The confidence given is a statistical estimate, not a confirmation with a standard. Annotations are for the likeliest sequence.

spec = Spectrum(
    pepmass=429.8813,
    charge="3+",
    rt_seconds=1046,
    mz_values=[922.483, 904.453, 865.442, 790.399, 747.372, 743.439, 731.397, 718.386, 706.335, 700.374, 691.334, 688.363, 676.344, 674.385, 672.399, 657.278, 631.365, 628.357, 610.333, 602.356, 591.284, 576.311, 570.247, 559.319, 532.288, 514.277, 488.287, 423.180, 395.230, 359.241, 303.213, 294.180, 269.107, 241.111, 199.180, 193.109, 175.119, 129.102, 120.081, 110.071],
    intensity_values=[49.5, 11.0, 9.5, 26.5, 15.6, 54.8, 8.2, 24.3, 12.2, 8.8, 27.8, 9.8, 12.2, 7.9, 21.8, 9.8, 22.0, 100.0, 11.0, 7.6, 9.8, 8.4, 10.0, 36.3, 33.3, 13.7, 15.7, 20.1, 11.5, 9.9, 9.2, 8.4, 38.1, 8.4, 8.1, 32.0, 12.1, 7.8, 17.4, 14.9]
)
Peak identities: y2 +FK (294.180), y3 +T (395.230), y4 +H (532.288), y5 +V (631.365), y6 +S (718.386), y7 +F (865.442), y8 +G (922.483), b2 +HM (269.107), b4 +PG (423.180), b5 +F (570.247), b6 +S (657.278), y1-H2O (129.102), y4-H2O (514.277), y6-H2O (700.374), y8-H2O (904.453), a2 (241.111), imm. H (110.071), imm. F (120.081)
Interpretation: HMPGFSVHTFK, almost certain
Modified residues: none; Monoisotopic mass: 1286.6230 Da; Error: -0.7 ppm; Intensity explained: 41%; Bonds covered: 8 of 10; Protein: catalase (PPAR00522_LOCUS17514, A0A7S0VC05); Location: 88-98; Measured neutral mass: 1286.622 Da

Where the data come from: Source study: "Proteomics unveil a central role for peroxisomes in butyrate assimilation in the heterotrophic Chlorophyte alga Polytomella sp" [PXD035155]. Sampled organism(s): Polytomella sp. SAG 198.80. Sample conditions: strain: SAG 198.80; material: cells; medium: HBP medium with butyrate (1 gC/L); time: exponential growth phase. For digestion, trypsin was used. Acquisition was done on Q Exactive HF.